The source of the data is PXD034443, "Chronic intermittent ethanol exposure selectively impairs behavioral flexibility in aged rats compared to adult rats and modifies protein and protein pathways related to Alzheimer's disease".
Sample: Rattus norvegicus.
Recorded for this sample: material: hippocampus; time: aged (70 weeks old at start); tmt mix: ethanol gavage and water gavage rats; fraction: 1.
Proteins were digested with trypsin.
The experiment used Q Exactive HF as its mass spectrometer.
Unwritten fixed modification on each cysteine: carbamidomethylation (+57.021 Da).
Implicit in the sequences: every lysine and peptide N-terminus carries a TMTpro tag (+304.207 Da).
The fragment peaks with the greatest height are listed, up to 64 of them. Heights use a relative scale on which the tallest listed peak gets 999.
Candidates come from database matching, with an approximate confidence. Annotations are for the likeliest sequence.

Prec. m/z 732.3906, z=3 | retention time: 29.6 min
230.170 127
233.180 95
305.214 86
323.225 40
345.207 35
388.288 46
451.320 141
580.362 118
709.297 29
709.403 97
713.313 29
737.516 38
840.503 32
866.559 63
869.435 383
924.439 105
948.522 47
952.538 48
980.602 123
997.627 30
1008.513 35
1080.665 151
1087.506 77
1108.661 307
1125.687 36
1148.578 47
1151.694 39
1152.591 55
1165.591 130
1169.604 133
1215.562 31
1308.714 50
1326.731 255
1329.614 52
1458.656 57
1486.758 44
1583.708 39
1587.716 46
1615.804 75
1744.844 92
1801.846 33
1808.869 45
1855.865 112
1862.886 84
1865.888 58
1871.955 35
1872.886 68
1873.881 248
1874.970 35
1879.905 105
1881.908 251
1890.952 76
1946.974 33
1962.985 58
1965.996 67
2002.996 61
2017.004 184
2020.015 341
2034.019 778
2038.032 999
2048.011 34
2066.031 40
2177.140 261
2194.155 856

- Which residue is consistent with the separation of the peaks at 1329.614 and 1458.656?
  Measured gap 129.042 versus residue mass 129.043: a match to glutamate (E).

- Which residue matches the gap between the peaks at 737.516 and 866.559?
  The match is glutamate (E): gap 129.043, residue mass 129.043.

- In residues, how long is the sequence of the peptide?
  The peptide has 9 residues.

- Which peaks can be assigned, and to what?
  869.435 (y(4)), 1108.661 (b(4)), 1326.731 (b(5)), 1080.665 (a(4)), 451.320 (y(1)), 980.602 (b(3)), 580.362 (y(2)), 709.403 (y(3)), 1744.844 (b(8)), 305.214 (whole tag), 1087.506 (y(5)), 1615.804 (b(7)), 866.559 (b(2)), 1458.656 (y(8)), 1329.614 (y(7)), 1308.714 (b(5)-18), 1486.758 (b(6)), 737.516 (b(1)), 1215.562 (y(6))

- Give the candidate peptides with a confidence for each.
  KENQW(+31.99)CEEK
Match confidence: high